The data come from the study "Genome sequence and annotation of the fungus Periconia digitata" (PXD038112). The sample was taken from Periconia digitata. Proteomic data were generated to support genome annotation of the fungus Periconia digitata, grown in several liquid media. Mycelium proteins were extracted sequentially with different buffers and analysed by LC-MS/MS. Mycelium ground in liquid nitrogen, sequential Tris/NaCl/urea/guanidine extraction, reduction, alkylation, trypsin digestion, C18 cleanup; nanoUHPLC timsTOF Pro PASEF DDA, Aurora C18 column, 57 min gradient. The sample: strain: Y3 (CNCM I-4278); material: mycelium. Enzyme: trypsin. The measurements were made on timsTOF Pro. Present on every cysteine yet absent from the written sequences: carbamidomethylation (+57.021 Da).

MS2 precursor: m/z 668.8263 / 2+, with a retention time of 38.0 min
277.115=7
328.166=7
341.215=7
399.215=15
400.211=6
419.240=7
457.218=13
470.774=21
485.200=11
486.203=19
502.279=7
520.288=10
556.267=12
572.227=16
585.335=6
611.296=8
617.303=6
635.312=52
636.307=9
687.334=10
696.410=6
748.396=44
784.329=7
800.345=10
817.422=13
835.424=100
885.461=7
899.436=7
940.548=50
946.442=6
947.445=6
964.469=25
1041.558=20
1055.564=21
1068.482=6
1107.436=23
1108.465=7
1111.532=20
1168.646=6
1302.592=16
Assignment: QPFESLDTFPR - confident
Modified residues: none
Molecular formula: C61H89N15O19
Precursor mass error: -5.9 ppm
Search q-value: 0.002
Measured neutral mass: 1335.638 Da
Specificity: one end was not made by the enzyme
Order not fixed by the main ion series: Q1-P2, F9-R11
Ion assignments: 419.240 [y3], 520.288 [y4], 635.312 [y5], 748.396 [y6], 835.424 [y7], 964.469 [y8], 1111.532 [y9], 556.267 [y9++], 502.279 [y4-H2O], 617.303 [y5-H2O], 817.422 [y7-H2O], 947.445 [y8-NH3], 485.200 [b4-NH3], 572.227 [b5-NH3], 800.345 [b7-NH3], 277.115 [int. FE]